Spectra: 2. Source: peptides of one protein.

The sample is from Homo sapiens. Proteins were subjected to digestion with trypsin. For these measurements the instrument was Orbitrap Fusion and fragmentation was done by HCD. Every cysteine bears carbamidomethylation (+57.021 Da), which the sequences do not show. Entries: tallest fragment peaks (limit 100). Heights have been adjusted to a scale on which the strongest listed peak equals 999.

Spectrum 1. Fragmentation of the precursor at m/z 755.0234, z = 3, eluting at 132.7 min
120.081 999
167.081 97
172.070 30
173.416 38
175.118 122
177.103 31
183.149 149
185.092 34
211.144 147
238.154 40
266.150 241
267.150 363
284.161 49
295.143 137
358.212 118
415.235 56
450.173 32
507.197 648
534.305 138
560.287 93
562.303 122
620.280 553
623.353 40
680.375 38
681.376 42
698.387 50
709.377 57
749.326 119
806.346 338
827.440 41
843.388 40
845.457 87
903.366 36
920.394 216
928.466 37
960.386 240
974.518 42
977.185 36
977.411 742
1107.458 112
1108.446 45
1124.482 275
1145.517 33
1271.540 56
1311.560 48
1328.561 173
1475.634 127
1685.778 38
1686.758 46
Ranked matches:
1. FFPSVPLFGFFGNGEIGCDR: 99%
What each peak is: 175.118 = y(1) | 450.173 = y(3) | 507.197 = y(4) | 620.280 = y(5) | 749.326 = y(6) | 806.346 = y(7) | 920.394 = y(8) | 977.411 = y(9) | 1124.482 = y(10) | 1271.540 = y(11) | 1328.561 = y(12) | 1475.634 = y(13) | 1685.778 = y(15) | 843.388 = y(15)(2+) | 295.143 = b(2) | 903.366 = y(8)-17 | 960.386 = y(9)-17 | 1107.458 = y(10)-17 | 1311.560 = y(12)-17 | 560.287 = b(5)-18 | 974.518 = b(9)-18 | 267.150 = a(2) | 167.081 = int(PS-18) | 172.070 = int(GN) | 183.149 = int(PL-28) | 185.092 = int(PS) | 211.144 = int(PL) | 266.150 = int(PSV-18) | 284.161 = int(PSV) | 358.212 = int(PLF) | 415.235 = int(PLFG) | 562.303 = int(PLFGF) | 120.081 = imm(F)

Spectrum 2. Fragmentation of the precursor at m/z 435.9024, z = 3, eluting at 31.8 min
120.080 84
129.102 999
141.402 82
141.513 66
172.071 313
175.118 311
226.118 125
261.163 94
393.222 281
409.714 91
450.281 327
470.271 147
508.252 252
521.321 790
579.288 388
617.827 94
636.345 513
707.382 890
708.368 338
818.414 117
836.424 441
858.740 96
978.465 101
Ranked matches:
1. AKGNVEADAFRK: 99%
What each peak is: 450.281 = y(3) | 521.321 = y(4) | 261.163 = y(4)(2+) | 636.345 = y(5) | 707.382 = y(6) | 836.424 = y(7) | 617.827 = y(11)(2+) | 470.271 = b(5) | 129.102 = y(1)-18 | 818.414 = y(7)-18 | 409.714 = y(7)-18(2+) | 120.080 = b(3)-18(2+) | 172.071 = int(GN)

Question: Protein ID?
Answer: F-box only protein 22 (FBXO22, Q8NEZ5).

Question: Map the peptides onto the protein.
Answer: AKGNVEADAFRK (336-347), FFPSVPLFGFFGNGEIGCDR (348-367).

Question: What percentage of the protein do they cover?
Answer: 32 of 403 residues, which is 8%.